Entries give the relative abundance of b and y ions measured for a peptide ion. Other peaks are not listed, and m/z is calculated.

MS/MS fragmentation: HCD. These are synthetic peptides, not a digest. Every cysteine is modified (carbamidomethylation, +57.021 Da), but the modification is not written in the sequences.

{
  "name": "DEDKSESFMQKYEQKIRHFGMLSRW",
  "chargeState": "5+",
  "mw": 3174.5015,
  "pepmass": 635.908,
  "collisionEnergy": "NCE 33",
  "msms": {"205.097": [95, "y1+"], "245.077": [95, "b2+"], "281.161": [10, "y4++"], "288.119": [3, "b5++"], "345.173": [5, "y8+++"], "346.681": [5, "y5++"], "352.640": [4, "b6++"], "360.104": [23, "b3+"], "361.198": [8, "y2+"], "396.156": [8, "b7++"], "434.901": [4, "y10+++"], "448.230": [100, "y3+"], "448.726": [6, "y7++"], "477.599": [9, "y11+++"], "488.199": [13, "b4+"], "517.255": [11, "y8++"], "561.314": [94, "y4+"], "563.300": [14, "y13+++"], "575.231": [18, "b5+"], "595.306": [36, "y9++"], "617.654": [38, "y14+++"], "651.848": [67, "y10++"], "660.353": [67, "y15+++"], "692.355": [40, "y5+"], "703.039": [36, "y16+++"], "704.273": [21, "b6+"], "715.896": [41, "y11++"], "746.719": [76, "y17+++"], "749.376": [53, "y6+"], "760.695": [6, "b18+++"], "779.925": [43, "y12++"], "791.305": [32, "b7+"], "795.742": [23, "y18+++"], "809.341": [6, "b13++"], "824.752": [26, "y19+++"], "828.725": [8, "b20+++"], "844.446": [39, "y13++"], "867.767": [9, "y20+++"], "896.445": [11, "y7+"], "896.777": [24, "y21+++"], "925.978": [86, "y14++"], "938.374": [16, "b8+"], "990.025": [34, "y15++"], "1033.504": [8, "y8+"], "1054.055": [15, "y16++"], "1119.575": [5, "y17++"]}
}

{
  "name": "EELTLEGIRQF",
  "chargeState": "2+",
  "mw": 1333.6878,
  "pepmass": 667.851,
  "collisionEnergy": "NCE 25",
  "msms": {"166.086": [4, "y1+"], "259.092": [41, "b2+"], "294.145": [8, "y2+"], "372.177": [19, "b3+"], "431.743": [3, "y7++"], "450.246": [44, "y3+"], "473.224": [13, "b4+"], "482.267": [5, "y8++"], "521.282": [5, "b9++"], "538.809": [10, "y9++"], "563.330": [11, "y4+"], "585.312": [5, "b10++"], "586.308": [8, "b5+"], "603.330": [3, "y10++"], "620.352": [89, "y5+"], "715.351": [6, "b6+"], "749.394": [100, "y6+"], "772.372": [4, "b7+"], "862.478": [62, "y7+"], "885.456": [3, "b8+"], "963.526": [64, "y8+"], "1041.557": [14, "b9+"], "1076.610": [29, "y9+"], "1169.616": [2, "b10+"]}
}

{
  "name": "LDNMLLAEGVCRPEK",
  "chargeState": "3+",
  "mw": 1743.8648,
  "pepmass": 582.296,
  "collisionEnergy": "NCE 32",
  "msms": {"147.113": [27, "y1+"], "229.118": [56, "b2+"], "343.161": [47, "b3+"], "373.208": [16, "y3+"], "423.219": [23, "y7++"], "474.202": [25, "b4+"], "487.740": [20, "y8++"], "523.258": [53, "y9++"], "529.309": [10, "y4+"], "579.800": [100, "y10++"], "587.286": [14, "b5+"], "636.342": [90, "y11++"], "689.340": [42, "y5+"], "701.863": [37, "y12++"], "758.884": [88, "y13++"], "788.408": [20, "y6+"], "816.398": [100, "y14++"], "845.430": [71, "y7+"], "974.472": [60, "y8+"], "1045.510": [76, "y9+"], "1158.594": [50, "y10+"], "1271.678": [15, "y11+"]}
}